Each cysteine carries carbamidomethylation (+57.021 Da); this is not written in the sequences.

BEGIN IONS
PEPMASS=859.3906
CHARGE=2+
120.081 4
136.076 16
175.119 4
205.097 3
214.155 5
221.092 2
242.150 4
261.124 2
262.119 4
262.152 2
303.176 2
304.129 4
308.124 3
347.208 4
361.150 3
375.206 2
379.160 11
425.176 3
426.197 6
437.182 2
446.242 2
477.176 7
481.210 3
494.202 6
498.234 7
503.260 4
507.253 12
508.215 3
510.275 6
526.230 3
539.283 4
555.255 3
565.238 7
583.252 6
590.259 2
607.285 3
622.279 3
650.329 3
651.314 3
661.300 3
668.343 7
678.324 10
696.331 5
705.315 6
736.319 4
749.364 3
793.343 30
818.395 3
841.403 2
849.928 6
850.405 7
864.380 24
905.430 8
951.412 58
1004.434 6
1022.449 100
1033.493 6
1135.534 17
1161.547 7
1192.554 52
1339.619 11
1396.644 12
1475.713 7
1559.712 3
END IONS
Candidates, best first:
1. ASYGFGIASAGNDSSASR: confident, 99%
Mass error: -2.1 ppm
Share of listed intensity explained: 78%
Bonds covered: 14 of 17
Order taken from the database: A1-S2, S14-A16
Interpreted peaks:
- 120.081: immonium F
- 136.076: immonium Y
- 175.119: y1
- 205.097: internal GF
- 221.092: internal YG
- 242.150: internal GIA
- 262.119: internal GFG
- 262.152: y2
- 304.129: b3-H2O
- 308.124: internal SYG
- 361.150: b4-H2O
- 379.160: b4
- 498.234: a5
- 507.253: y5
- 508.215: b5-H2O
- 526.230: b5
- 555.255: a6
- 565.238: b6-H2O
- 583.252: b6
- 622.279: y6
- 668.343: a7
- 678.324: b7-H2O
- 696.331: b7
- 736.319: y7
- 749.364: b8-H2O
- 793.343: y8
- 864.380: y9
- 951.412: y10
- 1004.434: y11-H2O
- 1022.449: y11
- 1135.534: y12
- 1192.554: y13
- 1339.619: y14
- 1396.644: y15
- 1559.712: y16

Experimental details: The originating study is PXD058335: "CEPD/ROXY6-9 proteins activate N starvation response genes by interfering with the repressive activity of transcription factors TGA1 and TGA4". The sample was obtained from Arabidopsis thaliana. Sample details: strain: Col-0; material: root; treatment: biotin 150 µM, 1 h; extract: streptavidin pull-down of biotinylated proteins. Peptides were generated by digestion with trypsin. Measurements were performed with Q Exactive HF as the instrument. Fragments with a clear isotope pattern were recalculated as singly charged ions.